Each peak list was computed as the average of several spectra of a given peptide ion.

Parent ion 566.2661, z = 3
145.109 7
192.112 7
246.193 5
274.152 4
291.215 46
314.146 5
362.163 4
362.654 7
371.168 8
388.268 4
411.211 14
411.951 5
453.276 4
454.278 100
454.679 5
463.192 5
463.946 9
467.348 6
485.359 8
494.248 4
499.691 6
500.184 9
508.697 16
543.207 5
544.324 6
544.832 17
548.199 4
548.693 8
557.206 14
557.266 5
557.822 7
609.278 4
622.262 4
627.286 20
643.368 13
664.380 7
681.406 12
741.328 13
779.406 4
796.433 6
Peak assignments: 291.215: y_1 +K(itraq4), 454.278: y_2 +Y, 681.406: y_4 +NL, 796.433: y_5 +D, 274.152: b_1 +(itraq4)-E, 411.211: b_2 +H, 627.286: b_4 +TD, 314.146: b_4^2+, 741.328: b_5 +N, 371.168: b_5^2+, 508.697: b_7^2+ +C(cam)D, 622.262: b_9^2+ +NL, 664.380: y_4-NH3, 779.406: y_5-NH3, 494.248: b_3-H2O, 609.278: b_4-H2O, 362.163: b_5-H2O^2+, 362.654: b_5-NH3^2+, 499.691: b_7-H2O^2+, 500.184: b_7-NH3^2+, 557.206: b_8-NH3^2+, 145.109: cleaved tag
Best candidate: (itraq4)-EHTDNC(cam)DNLYK(itraq4), very high, 99%
Monoisotopic mass: 1695.7766 Da
Cleavages seen: 8 of 10
Stretches of unproven order: T3-D4, N8-L9

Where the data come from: The specimen is from Plasmodium falciparum. Fragmentation used: HCD.